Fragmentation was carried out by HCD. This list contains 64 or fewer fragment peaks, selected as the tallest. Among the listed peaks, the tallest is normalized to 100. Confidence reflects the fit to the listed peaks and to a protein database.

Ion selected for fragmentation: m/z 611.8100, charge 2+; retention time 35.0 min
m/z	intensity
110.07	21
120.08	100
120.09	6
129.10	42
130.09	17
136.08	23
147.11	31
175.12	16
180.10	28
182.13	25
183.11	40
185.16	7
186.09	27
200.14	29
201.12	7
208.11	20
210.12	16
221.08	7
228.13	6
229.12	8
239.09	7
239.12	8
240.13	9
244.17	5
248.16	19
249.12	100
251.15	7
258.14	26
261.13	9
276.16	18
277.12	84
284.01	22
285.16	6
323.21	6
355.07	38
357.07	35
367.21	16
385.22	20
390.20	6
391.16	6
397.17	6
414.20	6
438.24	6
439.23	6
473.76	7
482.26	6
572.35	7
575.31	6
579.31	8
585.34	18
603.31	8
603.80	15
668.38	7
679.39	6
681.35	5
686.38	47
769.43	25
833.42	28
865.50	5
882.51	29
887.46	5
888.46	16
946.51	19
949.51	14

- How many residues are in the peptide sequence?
  10 amino acid residues.

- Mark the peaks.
  y(1) (147.11), y(2) (248.16), y(3) (385.22), y(5) (585.34), y(6) (686.38), y(7) (833.42), y(8) (946.51), y(8)(2+) (473.76), b(2) (277.12), b(3) (390.20), y(1)-H2O (129.10), y(1)-NH3 (130.09), y(3)-H2O (367.21), y(6)-H2O (668.38), y(8)-CH4SO (882.51), a(2) (249.12), SL-H2O internal (183.11), SL internal (201.12), HT internal (239.12), LH internal (251.15), LM(+15.99) internal (261.13), TSLH internal (439.23), imm. H (110.07), imm. F (120.08)

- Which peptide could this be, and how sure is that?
  #1 FELM(+15.99)TSLHTK (prob. 99%)

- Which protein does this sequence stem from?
  Proteasome activator complex subunit 1 (PSME1, Q06323), residues 157 to 166.